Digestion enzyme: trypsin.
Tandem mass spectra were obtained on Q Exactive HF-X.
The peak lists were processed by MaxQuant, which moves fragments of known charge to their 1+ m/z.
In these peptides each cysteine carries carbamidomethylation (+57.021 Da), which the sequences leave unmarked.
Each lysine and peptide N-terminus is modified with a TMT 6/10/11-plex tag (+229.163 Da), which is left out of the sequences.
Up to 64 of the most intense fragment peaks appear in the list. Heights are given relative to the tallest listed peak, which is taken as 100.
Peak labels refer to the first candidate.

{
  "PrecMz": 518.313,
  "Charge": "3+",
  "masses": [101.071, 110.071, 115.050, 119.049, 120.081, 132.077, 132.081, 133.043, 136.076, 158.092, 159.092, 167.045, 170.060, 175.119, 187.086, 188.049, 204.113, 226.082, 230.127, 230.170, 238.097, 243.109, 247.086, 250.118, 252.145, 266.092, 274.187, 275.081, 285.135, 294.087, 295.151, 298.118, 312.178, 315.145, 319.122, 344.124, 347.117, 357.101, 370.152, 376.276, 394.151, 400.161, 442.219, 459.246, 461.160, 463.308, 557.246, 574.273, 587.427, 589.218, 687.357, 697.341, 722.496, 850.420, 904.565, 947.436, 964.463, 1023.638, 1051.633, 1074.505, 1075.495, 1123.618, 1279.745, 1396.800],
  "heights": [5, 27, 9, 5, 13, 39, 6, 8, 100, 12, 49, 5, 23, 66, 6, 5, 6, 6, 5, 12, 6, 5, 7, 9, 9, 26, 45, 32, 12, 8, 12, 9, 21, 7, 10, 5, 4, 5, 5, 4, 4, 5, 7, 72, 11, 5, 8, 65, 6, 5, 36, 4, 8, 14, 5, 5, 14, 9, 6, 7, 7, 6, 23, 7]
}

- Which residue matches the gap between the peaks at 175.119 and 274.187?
  For a gap of 99.068, the match is valine (V), with residue mass 99.068.

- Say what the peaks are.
  120.08 imm. F; 136.08 imm. Y; 158.09 y(1)-NH3; 175.12 y(1); 230.17 tag ion; 274.19 y(2); 587.43 b(1); 722.50 a(2); 904.57 b(4); 1023.64 a(5); 1051.63 b(5); 1279.75 b(7)

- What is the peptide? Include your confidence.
  1) KYPGFLDVR | very high, 98%